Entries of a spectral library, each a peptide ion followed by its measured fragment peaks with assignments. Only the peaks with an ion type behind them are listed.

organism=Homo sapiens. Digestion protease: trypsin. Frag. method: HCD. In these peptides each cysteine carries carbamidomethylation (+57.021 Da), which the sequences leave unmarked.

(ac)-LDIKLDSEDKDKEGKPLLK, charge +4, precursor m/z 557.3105
102.055|6 = imm(E)
128.107|75 = a1
129.102|100 = y1-H2O
130.087|17 = y1-NH3
147.113|26 = y1
186.124|6 = GK internal
201.123|19 = DI-CO internal
229.119|9 = DI internal
235.672|8 = y4(2+)
242.186|6 = y2-H2O
243.130|7 = a2
253.118|17 = b2-H2O
260.198|10 = y2
271.129|14 = b2
357.215|5 = DIK internal
456.800|10 = y8(2+)
470.336|21 = y4
487.250|7 = DKDK internal
496.273|11 = y13(3+)
552.808|39 = precursor-H2O(4+)
553.060|28 = precursor-NH3(4+)
572.306|7 = y15(3+)
578.356|7 = y10(2+)
615.011|20 = y16(3+)
635.872|10 = y11(2+)
652.703|32 = y17(3+)
655.447|12 = y6
656.349|7 = b17(3+)
691.046|32 = y18(3+)
694.046|5 = b18(3+)
743.906|24 = y13(2+)
784.492|11 = y7
792.414|10 = y14-H2O(2+)
801.425|27 = y14(2+)
848.954|11 = y15-H2O(2+)
857.962|45 = y15(2+)
869.956|4 = b15-H2O(2+)
870.443|5 = b15-NH3(2+)
912.603|6 = y8
922.016|10 = y16(2+)
Confidence in the match: 0.99

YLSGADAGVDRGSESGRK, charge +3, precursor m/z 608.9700
102.055|2 = imm(E)
112.087|1 = imm(R-NH3)
129.102|17 = y1-H2O
130.086|1 = y1-NH3
136.076|53 = imm(Y)
145.061|1 = SG internal
147.113|1 = y1
201.124|2 = LS internal
249.160|56 = a2
277.155|16 = b2
364.187|2 = b3
438.737|4 = y8(2+)
447.268|2 = y4
574.295|4 = y11(2+)
602.965|5 = precursor-H2O(3+)
603.286|3 = precursor-NH3(3+)
667.327|9 = y13(2+)
702.847|4 = y14(2+)
731.356|13 = y15(2+)
761.847|1 = b16(2+)
765.868|5 = y16-H2O(2+)
766.363|6 = y16-NH3(2+)
774.872|100 = y16(2+)
822.409|1 = y17-H2O(2+)
831.415|8 = y17(2+)
Confidence in the match: 0.90

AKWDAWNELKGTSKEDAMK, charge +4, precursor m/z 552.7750
102.055|4 = imm(E)
104.053|5 = imm(M)
129.102|100 = y1-H2O
130.086|8 = y1-NH3
147.113|14 = y1
159.078|3 = GT internal
159.092|35 = imm(W)
183.113|4 = b2-NH3
200.139|19 = b2
244.092|3 = NE internal
278.154|5 = y2
302.113|8 = WD internal
349.191|7 = y3
373.150|6 = WDA internal
386.220|4 = b3
403.212|2 = y11(3+)
464.218|5 = y4
474.727|2 = y9-H2O(2+)
483.732|6 = y9(2+)
484.239|4 = y13(3+)
501.252|3 = b4
535.015|5 = y18(4+)
535.263|6 = y18(4+)+i
546.279|4 = y14(3+)
547.779|7 = y10(2+)
548.523|3 = precursor-NH3(4+)
548.771|4 = b9-H2O(2+)
569.946|3 = y15(3+)
572.281|6 = b5
593.259|7 = y5
604.321|9 = y11(2+)
608.295|7 = y16(3+)
659.836|5 = y12-H2O(2+)
668.846|4 = y12(2+)
669.348|4 = y12(2+)+i
670.320|10 = y17(3+)
670.653|15 = y17(3+)+i
716.857|2 = y13-H2O(2+)
717.351|5 = y13-NH3(2+)
725.865|17 = y13(2+)
744.356|2 = b13(2+)
758.366|3 = b6
808.393|3 = y7
818.910|10 = y14(2+)
854.422|13 = y15(2+)
872.416|2 = b7
903.429|2 = y16-NH3(2+)
911.937|14 = y16(2+)
966.457|13 = y9
1001.455|2 = b8
1094.561|3 = y10
Confidence in the match: 0.99

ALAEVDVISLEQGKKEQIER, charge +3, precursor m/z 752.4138
102.055|3 = imm(E)
157.134|100 = a2
173.092|9 = AE-CO internal
173.129|2 = IS-CO internal
175.119|12 = y1
185.129|76 = b2
201.087|31 = AE internal
201.123|4 = IS internal
215.103|5 = VD internal
256.166|27 = b3
300.156|11 = AEV internal
304.162|1 = y2
314.171|10 = LAE internal
326.135|1 = EVD-H2O internal
344.146|2 = EVD internal
357.213|8 = a4
367.197|2 = b4-H2O
371.192|4 = LEQ internal
385.209|22 = b4
413.239|3 = LAEV internal
415.182|5 = AEVD internal
415.219|1 = DVIS internal
417.246|1 = y3
443.214|2 = EVDV internal
456.283|4 = a5
466.268|1 = b5-H2O
484.279|4 = b5
545.305|4 = y4
549.803|3 = y9-NH3(2+)
558.313|3 = y9(2+)
599.303|5 = b6
613.827|3 = y10-H2O(2+)
622.833|2 = y10(2+)
674.350|4 = y5
679.375|8 = y11(2+)
691.042|5 = y18(3+)
698.369|3 = b7
714.374|1 = y12-NH3(2+)
722.892|36 = y12(2+)
728.735|1 = y19(3+)
770.924|1 = y13-NH3(2+)
779.434|49 = y13(2+)
802.442|7 = y6
828.968|24 = y14(2+)
877.473|1 = y15-H2O(2+)
877.972|5 = y15-NH3(2+)
886.482|86 = y15(2+)
927.509|3 = y16-NH3(2+)
930.539|2 = y7
936.016|62 = y16(2+)
987.557|7 = y8
991.530|6 = y17-H2O(2+)
1000.537|39 = y17(2+)
1027.056|1 = y18-H2O(2+)
1027.549|7 = y18-NH3(2+)
1036.056|93 = y18(2+)
1115.617|6 = y9
1244.659|6 = y10
1357.735|3 = y11
1444.779|7 = y12
1557.866|1 = y13
Confidence in the match: 0.99